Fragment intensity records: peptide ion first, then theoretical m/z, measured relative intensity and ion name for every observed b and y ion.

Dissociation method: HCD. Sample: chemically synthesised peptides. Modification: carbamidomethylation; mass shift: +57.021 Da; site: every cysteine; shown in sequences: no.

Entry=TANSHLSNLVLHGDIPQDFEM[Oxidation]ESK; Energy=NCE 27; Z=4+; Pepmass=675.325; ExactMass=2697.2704
MZ,INTENSITY,label
147.11,3,y1
173.09,3,b2
234.14,3,y2
363.19,2,y3
393.67,6,y6^2+
451.18,1,y7^2+
487.25,2,b14^3+
510.22,7,y4
511.23,3,b5
563.74,12,y9^2+
624.31,2,b6
638.32,3,b18^3+
639.27,16,y5
644.34,6,b12^2+
672.85,1,b13^2+
730.37,41,b14^2+
786.33,15,y6
786.91,100,b15^2+
825.38,2,b8
831.38,2,y14^2+
835.44,4,b16^2+
842.74,3,y22^3+
899.47,4,b17^2+
901.36,26,y7
938.47,3,b9
956.98,13,b18^2+
1029.42,4,y8
1037.54,3,b10
1126.47,2,y9
1150.62,2,b11
1572.81,1,b15

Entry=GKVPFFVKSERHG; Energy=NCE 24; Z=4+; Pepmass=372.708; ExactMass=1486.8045
MZ,INTENSITY,label
186.12,21,b2
213.10,4,y2
271.48,3,y7^3+
285.19,20,b3
293.14,3,y5^2+
320.51,12,y8^3+
338.69,3,b6^2+
357.19,40,y6^2+
369.20,7,y3
369.53,1,y9^3+
382.24,43,b4
401.88,93,y10^3+
406.72,51,y7^2+
434.90,13,y11^3+
480.26,100,y8^2+
498.24,4,y4
529.31,20,b5
553.79,33,y9^2+
585.27,39,y5
602.32,35,y10^2+
676.38,3,b6
713.37,22,y6
812.44,4,y7

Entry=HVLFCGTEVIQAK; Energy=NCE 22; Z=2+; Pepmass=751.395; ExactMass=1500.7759
MZ,INTENSITY,label
147.11,3,y1
218.15,6,y2
237.13,76,b2
346.21,9,y3
350.22,17,b3
459.29,3,y4
497.29,12,b4
522.25,6,b9^2+
558.36,2,y5
578.79,2,b10^2+
657.32,10,b5
678.34,6,b12^2+
682.87,6,y12^2+
845.47,11,y8
944.43,6,b8
1005.50,19,y9
1043.50,15,b9
1152.57,36,y10
1156.58,11,b10
1265.66,100,y11
1284.64,8,b11
1355.68,6,b12
1364.72,10,y12